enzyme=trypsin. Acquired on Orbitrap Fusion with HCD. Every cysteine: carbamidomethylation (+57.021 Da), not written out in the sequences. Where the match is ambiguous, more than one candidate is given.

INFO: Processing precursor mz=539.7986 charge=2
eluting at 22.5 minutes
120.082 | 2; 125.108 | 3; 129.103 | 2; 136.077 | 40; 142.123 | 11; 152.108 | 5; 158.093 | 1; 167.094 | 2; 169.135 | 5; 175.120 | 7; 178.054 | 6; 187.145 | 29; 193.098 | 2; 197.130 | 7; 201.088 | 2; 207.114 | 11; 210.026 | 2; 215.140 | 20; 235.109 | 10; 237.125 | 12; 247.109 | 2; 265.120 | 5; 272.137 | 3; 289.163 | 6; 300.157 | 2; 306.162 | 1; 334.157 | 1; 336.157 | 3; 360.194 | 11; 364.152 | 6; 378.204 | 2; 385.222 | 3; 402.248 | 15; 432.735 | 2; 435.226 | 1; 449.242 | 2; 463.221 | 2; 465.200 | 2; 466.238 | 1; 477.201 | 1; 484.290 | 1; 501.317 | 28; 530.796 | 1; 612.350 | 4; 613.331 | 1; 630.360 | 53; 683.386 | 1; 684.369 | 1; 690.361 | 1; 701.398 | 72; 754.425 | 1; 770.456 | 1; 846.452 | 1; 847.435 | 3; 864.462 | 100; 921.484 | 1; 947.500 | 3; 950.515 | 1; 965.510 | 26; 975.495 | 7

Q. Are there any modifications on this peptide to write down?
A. None to report.

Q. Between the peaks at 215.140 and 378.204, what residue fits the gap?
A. A gap of 163.064 fits tyrosine (Y), residue mass 163.063.

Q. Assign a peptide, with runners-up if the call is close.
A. LTYAEVLNR - almost certain, 99%

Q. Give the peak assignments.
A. {"864.46": "y7", "701.40": "y6", "630.36": "y5", "136.08": "imm. Y", "187.15": "a2", "501.32": "y4", "965.51": "y8", "215.14": "b2", "402.25": "y3", "237.13": "int. TY-CO", "360.19": "b3-H2O", "207.11": "int. YA-CO", "235.11": "int. YA", "175.12": "y1", "197.13": "b2-H2O", "289.16": "y2", "364.15": "int. YAE", "265.12": "int. TY", "612.35": "y5-H2O", "272.14": "y2-NH3", "336.16": "int. TYA", "385.22": "y3-NH3", "847.44": "y7-NH3", "947.50": "y8-H2O", "201.09": "int. AE", "378.20": "b3", "463.22": "int. YAEV", "432.74": "y7++", "247.11": "int. TY-H2O", "300.16": "int. AEV", "465.20": "int. TYAE", "449.24": "b4", "684.37": "y6-NH3", "158.09": "y1-NH3", "530.80": "precursor-H2O++", "683.39": "y6-H2O", "484.29": "y4-NH3", "846.45": "y7-H2O", "613.33": "y5-NH3"}

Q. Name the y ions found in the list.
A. y1, y2, y3, y4, y5, y6, y7 and y8.

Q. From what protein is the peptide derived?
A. Uridylate kinase (pyrH, Q1Q2J3, Kuenenia stuttgartiensis), residues 193 to 201.

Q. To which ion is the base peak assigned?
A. It is y7 at m/z 864.462: the last 7 residues (YAEVLNR), charge 1+.